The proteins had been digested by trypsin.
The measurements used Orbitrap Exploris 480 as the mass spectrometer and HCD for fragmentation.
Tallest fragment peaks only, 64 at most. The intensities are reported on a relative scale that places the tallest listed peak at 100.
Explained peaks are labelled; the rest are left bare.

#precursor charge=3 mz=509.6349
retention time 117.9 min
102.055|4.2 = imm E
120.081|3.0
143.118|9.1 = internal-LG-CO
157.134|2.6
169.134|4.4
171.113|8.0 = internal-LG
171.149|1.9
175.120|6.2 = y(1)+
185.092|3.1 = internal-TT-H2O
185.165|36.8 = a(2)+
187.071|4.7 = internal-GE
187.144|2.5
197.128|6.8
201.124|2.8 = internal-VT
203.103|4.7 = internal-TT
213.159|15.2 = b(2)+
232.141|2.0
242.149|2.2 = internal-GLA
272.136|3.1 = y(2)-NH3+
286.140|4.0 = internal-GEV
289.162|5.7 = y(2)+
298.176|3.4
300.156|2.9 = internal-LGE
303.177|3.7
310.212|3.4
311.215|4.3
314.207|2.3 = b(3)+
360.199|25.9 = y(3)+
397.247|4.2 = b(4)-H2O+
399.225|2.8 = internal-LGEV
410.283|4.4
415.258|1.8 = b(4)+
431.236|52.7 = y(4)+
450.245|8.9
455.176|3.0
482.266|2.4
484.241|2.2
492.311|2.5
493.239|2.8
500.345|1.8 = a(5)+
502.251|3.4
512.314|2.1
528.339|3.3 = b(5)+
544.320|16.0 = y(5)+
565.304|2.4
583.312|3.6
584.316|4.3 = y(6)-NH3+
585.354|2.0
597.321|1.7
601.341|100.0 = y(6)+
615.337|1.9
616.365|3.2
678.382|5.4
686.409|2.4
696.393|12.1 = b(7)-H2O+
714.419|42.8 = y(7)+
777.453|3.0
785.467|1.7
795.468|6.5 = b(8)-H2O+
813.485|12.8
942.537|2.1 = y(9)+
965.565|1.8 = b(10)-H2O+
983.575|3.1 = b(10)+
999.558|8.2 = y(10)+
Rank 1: LVTTLGEVLGLAANR
Certainty: 0.99
Modified residues: none; Calculated mass: 1525.8828 Da; Bond coverage: 12 of 14; Measured neutral mass: 1525.883 Da